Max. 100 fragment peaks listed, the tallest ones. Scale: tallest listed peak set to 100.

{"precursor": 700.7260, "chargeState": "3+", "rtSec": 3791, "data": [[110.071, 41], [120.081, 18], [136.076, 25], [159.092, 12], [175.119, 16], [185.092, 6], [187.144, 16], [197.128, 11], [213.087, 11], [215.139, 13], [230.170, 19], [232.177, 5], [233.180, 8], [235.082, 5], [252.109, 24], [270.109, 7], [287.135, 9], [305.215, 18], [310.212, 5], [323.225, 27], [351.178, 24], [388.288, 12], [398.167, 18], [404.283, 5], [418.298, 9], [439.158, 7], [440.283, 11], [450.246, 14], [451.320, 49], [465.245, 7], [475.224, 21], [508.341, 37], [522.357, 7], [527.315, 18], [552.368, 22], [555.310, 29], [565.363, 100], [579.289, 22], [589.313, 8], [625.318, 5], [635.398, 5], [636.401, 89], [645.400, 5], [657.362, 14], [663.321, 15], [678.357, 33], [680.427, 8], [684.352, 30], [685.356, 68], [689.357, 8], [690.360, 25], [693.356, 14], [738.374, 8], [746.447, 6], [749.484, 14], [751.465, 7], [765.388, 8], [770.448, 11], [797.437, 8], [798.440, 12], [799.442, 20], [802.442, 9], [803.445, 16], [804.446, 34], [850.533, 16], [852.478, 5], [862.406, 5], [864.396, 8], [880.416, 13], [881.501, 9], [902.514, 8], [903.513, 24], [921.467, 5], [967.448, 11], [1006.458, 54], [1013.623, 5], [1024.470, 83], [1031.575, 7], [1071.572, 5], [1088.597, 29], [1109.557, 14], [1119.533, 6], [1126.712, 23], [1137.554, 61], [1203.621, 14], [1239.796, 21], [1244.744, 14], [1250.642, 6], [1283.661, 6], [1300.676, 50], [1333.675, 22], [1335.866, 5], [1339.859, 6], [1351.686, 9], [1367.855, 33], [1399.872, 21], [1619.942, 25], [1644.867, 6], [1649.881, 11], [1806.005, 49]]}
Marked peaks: 451.320 y1, 508.341 y2, 565.363 y3, 636.401 y4, 749.484 y5, 850.533 y6, 252.109 b2, 351.178 b3, 450.246 b4, 579.289 b5, 678.357 b6, 765.388 b7, 880.416 b8, 967.448 b9, 1024.470 b10, 1137.554 b11, 1250.642 b12, 1351.686 b13, 235.082 b2-NH3, 862.406 b8-H2O, 475.224 b9-H2O²⁺, 1006.458 b10-H2O, 1119.533 b11-H2O, 1333.675 b13-H2O, 1109.557 a11, 187.144 internal-IT-CO, 197.128 internal-IT-H2O, 215.139 internal-IT, 465.245 internal-HVVE, 110.071 Imm-H, 305.215 tag ion
Plausible peptides: {"NHVVEVSDSGLITIAGGK[TMTpro]": 0.99}
PTMs: a TMTpro tag on K18
Calculated monoisotopic mass: 2099.1547 Da
Error: +0.7 ppm
Share of listed intensity explained: 45%
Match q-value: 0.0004
Species: Rattus norvegicus
Measured neutral mass: 2099.156 Da

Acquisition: Taxonomy: Rattus norvegicus. The proteins had been digested by trypsin. These spectra were measured on Q Exactive HF.